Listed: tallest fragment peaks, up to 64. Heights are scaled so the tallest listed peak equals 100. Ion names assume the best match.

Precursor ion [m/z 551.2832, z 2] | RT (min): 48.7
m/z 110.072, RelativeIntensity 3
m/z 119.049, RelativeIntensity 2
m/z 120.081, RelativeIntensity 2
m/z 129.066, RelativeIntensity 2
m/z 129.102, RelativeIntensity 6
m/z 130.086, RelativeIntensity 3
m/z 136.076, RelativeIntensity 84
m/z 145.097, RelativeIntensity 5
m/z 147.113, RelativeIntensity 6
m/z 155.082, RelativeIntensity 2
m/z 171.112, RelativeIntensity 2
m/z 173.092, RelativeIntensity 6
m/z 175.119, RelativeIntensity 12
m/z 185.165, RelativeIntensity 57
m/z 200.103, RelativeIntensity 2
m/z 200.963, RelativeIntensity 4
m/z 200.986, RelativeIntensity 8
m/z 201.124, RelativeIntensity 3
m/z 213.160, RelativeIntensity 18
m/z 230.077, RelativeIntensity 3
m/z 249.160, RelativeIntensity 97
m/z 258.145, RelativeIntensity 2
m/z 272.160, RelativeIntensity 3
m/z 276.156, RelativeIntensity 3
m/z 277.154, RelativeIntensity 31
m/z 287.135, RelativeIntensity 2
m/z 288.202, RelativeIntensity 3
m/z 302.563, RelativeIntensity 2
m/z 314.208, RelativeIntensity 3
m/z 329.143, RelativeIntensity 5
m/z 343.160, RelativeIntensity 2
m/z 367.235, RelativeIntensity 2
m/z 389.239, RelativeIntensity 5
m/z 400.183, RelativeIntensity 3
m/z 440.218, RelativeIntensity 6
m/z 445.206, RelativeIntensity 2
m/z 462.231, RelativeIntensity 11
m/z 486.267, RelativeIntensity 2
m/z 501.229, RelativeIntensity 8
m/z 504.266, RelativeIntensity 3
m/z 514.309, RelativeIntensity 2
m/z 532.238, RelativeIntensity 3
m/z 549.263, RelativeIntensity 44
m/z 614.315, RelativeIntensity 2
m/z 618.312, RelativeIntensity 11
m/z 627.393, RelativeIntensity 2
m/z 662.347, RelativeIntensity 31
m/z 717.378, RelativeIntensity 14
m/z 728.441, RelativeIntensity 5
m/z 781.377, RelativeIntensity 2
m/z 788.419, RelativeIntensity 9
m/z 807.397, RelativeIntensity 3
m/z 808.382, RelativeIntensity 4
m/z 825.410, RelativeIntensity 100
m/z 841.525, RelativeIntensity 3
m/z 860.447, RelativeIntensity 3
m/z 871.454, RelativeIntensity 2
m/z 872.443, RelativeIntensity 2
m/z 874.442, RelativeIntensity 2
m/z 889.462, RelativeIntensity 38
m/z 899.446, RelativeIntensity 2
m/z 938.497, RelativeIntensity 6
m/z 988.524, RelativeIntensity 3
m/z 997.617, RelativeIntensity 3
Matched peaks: 175.119: y1, 462.231: y4, 549.263: y5, 662.347: y6, 825.410: y7, 938.497: y8, 277.154: b2, 440.218: b3, 287.135: y2-17, 445.206: y4-17, 532.238: y5-17, 807.397: y7-18, 808.382: y7-17, 249.160: a2, 201.124: internal-LS, 258.145: internal-LSG, 136.076: imm Y
Sequence: YIYLSGTER
Est. probability: 0.99
Mods: none | Formula: C50H76N12O16 | Calculated mass: 1100.5502 Da | Error: +1.5 ppm | Taxon: Tenebrio molitor | Observed mass: 1100.552 Da | Order not shown by the fragments: G6-E8
Likely interfering peptide: LVTAVNDIEK (2+, m/z 551.31): 147.113: y1, 213.160: b2, 276.156: y2, 314.208: b3, 389.239: y3, 504.266: y4, 618.312: y5, 717.378: y6, 788.419: y7, 889.462: y8, 988.524: y9

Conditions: Origin (species): Tenebrio molitor. Conditions of this sample: material: ovary; time: 1 days post-eclosion. The digestion used trypsin. These are HCD spectra acquired on Q Exactive HF.